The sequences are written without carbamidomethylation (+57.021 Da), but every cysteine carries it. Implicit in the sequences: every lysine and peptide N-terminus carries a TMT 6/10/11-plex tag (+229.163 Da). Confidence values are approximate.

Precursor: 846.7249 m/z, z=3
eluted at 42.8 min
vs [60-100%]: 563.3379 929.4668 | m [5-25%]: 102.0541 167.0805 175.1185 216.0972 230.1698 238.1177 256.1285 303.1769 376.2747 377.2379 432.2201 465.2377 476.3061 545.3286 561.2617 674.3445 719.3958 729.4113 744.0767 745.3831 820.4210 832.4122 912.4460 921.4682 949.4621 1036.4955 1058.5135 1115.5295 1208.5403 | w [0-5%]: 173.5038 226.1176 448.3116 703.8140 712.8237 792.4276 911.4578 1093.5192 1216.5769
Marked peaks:
175.1185: y1+
303.1769: y2+
432.2201: y3+
561.2617: y4+
674.3445: y5+
745.3831: y6+
832.4122: y7+
929.4668: y8+
465.2377: y8++
1058.5135: y9+
1115.5295: y10+
1216.5769: y11+
377.2379: b1+
476.3061: b2+
563.3379: b3+
820.4210: b5+
949.4621: b6+
1036.4955: b7+
1093.5192: b8+
1208.5403: b9+
911.4578: y8-H2O+
912.4460: y8-NH3+
545.3286: b3-H2O+
448.3116: a2+
792.4276: a5+
921.4682: a6+
216.0972: internal NT
238.1177: internal PSA-H2O
256.1285: internal PSA
102.0541: imm(E)
230.1698: tag ion
Candidate sequences:
1. FVSPCESGDNTGEPSALEEQR [confident, 99%]
Mods: only the fixed ones; Precursor mass error: -0.6 ppm; Intensity explained: 89%; Cleavages seen: 19 of 20; From protein: TP53-binding protein 1 (TP53BP1, Q12888); Location: 1699-1719; Protein's organism: Homo sapiens; Measured neutral mass: 2537.153 Da; Peptide ends: one end was not made by the enzyme

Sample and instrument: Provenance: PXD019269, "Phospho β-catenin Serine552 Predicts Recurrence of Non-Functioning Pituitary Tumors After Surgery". Sample species: Homo sapiens. Digestion enzyme: trypsin. Fragmentation: HCD; instrument: LTQ Orbitrap.